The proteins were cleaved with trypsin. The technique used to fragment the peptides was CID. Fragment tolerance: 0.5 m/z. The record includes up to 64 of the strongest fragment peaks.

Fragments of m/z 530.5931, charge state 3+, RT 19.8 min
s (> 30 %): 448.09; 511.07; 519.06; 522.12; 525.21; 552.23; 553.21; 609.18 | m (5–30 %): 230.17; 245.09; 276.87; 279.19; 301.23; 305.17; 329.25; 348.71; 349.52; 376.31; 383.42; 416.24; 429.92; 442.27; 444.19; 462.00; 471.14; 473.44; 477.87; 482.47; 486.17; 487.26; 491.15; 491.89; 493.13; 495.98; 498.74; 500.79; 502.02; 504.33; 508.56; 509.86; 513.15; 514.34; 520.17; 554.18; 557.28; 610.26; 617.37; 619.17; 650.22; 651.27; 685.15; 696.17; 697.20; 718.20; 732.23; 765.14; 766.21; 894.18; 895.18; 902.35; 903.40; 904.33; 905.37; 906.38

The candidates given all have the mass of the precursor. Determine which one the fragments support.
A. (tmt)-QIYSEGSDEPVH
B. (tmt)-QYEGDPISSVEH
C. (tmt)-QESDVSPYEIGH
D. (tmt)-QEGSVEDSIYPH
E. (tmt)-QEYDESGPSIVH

E; (tmt)-QEYDESGPSIVH. How many b and y ions does each candidate match? 1 for A, 4 for B, 3 for C, 3 for D and 11 for E.

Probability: 0.98
Matched peaks: 305.17 y6++, 348.71 y7++, 487.26 b2, 491.15 b6++, 552.23 y5, 609.18 y6, 650.22 b3, 696.17 y7, 765.14 b4, 894.18 b5